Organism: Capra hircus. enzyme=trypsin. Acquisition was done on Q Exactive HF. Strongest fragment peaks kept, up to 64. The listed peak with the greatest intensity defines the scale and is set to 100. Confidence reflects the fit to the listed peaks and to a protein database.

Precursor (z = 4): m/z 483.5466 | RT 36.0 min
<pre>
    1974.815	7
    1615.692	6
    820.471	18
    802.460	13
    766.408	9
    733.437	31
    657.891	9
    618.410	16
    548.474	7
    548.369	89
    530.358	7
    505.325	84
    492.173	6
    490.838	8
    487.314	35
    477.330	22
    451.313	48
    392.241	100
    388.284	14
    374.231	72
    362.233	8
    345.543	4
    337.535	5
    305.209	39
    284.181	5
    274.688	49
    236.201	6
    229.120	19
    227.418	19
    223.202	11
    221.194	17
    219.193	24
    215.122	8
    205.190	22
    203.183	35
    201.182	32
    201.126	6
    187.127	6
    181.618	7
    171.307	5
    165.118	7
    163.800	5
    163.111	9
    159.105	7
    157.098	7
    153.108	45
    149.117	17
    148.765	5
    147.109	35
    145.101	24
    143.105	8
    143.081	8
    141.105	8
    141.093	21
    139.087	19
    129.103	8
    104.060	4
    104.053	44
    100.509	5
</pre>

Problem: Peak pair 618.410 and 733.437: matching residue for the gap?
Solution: The observed gap, 115.027, agrees with the residue mass of aspartate (D), 115.027.

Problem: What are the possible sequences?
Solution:
1. (itraq8)-SIIDSMK(itraq8)PK(itraq8), probability 99%

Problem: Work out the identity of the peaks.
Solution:
Imm-M: 104.053
y2^2: 274.688
tag ion: 305.209
b1: 392.241
y1: 451.313
a2: 477.330
b2-H2O: 487.314
y3^2: 490.838
b2: 505.325
y2-H2O: 530.358
y2: 548.369
b3: 618.410
b4: 733.437
internal DSMK(itraq8): 766.408
b5-H2O: 802.460
b5: 820.471

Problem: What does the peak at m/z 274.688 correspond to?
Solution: Ion y2^2 is the peak at m/z 274.688: the last 2 residues (PK), charge 2+.